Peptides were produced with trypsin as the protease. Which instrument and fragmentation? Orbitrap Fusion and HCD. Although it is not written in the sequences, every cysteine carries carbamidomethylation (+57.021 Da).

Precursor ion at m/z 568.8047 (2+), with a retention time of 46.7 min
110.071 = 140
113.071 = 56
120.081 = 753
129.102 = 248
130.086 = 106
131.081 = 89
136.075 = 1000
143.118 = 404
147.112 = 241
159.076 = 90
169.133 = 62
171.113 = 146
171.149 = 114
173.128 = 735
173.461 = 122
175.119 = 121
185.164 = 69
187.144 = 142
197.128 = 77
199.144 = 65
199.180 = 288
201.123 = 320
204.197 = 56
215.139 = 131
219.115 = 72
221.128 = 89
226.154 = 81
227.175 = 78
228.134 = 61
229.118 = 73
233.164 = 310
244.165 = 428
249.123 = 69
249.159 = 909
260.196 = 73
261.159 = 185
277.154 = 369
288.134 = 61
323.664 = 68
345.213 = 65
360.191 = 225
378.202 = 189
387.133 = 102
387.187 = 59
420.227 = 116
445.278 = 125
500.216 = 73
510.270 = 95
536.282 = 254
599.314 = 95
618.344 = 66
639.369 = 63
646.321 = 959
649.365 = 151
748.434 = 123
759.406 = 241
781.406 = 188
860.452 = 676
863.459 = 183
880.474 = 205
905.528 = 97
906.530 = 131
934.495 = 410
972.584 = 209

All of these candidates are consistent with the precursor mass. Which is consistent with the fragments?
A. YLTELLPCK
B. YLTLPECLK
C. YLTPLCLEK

B (YLTLPECLK). Series b and y, matched ions: 5 for A, 9 for B and 5 for C.

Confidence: 0.99
Fragment annotation: y1 +K = 147.112, y2 +L = 260.196, y3 +C = 420.227, y5 +PE = 646.321, y5++ = 323.664, y6 +L = 759.406, y7 +T = 860.452, b2 +YL = 277.154, b3 +T = 378.202, y1-H2O = 129.102, y1-NH3 = 130.086, b3-H2O = 360.191, a2 = 249.159, internal PEC = 387.133, internal LPEC = 500.216, imm. Y = 136.075